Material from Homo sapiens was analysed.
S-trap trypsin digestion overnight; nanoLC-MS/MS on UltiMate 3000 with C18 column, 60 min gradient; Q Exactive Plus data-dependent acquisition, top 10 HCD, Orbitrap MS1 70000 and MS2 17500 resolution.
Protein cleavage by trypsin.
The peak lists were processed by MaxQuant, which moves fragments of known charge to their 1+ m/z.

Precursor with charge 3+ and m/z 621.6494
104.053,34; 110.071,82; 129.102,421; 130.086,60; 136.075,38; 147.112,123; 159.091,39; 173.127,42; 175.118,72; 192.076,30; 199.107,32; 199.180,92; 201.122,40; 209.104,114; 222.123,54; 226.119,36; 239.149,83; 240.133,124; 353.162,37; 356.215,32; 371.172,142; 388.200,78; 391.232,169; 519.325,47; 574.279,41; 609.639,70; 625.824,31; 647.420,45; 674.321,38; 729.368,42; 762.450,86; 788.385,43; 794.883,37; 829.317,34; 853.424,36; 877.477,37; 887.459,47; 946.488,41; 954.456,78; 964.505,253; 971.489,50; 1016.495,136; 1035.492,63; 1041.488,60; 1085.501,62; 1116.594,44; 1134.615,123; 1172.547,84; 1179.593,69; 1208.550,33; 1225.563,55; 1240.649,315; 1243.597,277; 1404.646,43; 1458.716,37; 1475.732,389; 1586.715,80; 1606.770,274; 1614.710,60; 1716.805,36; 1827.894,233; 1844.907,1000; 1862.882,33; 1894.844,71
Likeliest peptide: QKMPEDGLSDDKKPFK [99%]
PTMs: none | Formula: C81H131N21O27S | Calculated monoisotopic mass: 1861.9244 Da | Share of listed intensity explained: 41% | Bond coverage: 10 of 15 | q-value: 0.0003 | Protein: Caldesmon (CALD1, Q05682) | Taxon: Homo sapiens
Assigned peaks: 147.112 y(1); 391.232 y(3); 519.325 y(4); 647.420 y(5); 762.450 y(6); 877.477 y(7); 964.505 y(8); 1134.615 y(10); 1475.732 y(13); 1606.770 y(14); 388.200 b(3); 1716.805 b(15); 129.102 y(1)-H2O; 130.086 y(1)-NH3; 946.488 y(8)-H2O; 1116.594 y(10)-H2O; 1458.716 y(13)-NH3; 729.368 y(13)-H2O++; 794.883 y(14)-H2O++; 239.149 b(2)-H2O; 240.133 b(2)-NH3; 371.172 b(3)-NH3; 104.053 immonium M